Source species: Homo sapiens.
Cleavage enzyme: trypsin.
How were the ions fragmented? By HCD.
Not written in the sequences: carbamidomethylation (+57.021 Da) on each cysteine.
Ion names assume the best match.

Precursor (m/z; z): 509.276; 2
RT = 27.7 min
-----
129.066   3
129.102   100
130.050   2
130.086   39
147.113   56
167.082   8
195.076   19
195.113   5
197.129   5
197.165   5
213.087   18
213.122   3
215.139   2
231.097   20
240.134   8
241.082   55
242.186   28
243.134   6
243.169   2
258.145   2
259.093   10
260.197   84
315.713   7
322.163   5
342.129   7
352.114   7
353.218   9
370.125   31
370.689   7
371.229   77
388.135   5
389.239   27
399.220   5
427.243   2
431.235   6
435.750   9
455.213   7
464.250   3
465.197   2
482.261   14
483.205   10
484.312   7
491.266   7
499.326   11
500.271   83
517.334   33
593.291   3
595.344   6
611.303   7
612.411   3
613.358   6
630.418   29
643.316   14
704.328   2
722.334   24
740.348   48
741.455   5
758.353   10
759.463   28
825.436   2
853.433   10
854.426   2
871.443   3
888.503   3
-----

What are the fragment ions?
129.102 y1-H2O
130.086 y1-NH3
147.113 y1
215.139 int EL-CO
231.097 a2
240.134 int KE-H2O
241.082 b2-H2O
242.186 y2-H2O
243.134 int EL
243.169 y2-NH3
258.145 int KE
259.093 b2
260.197 y2
315.713 y5 2+
370.125 b3-H2O
371.229 y3-H2O
388.135 b3
389.239 y3
435.750 y7-H2O 2+
483.205 b4-H2O
484.312 int LKEL
499.326 y4-H2O
500.271 precursor-H2O 2+
517.334 y4
611.303 b5-H2O
612.411 y5-H2O
630.418 y5
740.348 b6-H2O
741.455 y6-H2O
758.353 b6
759.463 y6
853.433 b7-H2O
871.443 b7
888.503 y7

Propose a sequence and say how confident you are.
EEELKELK (confidence 0.99)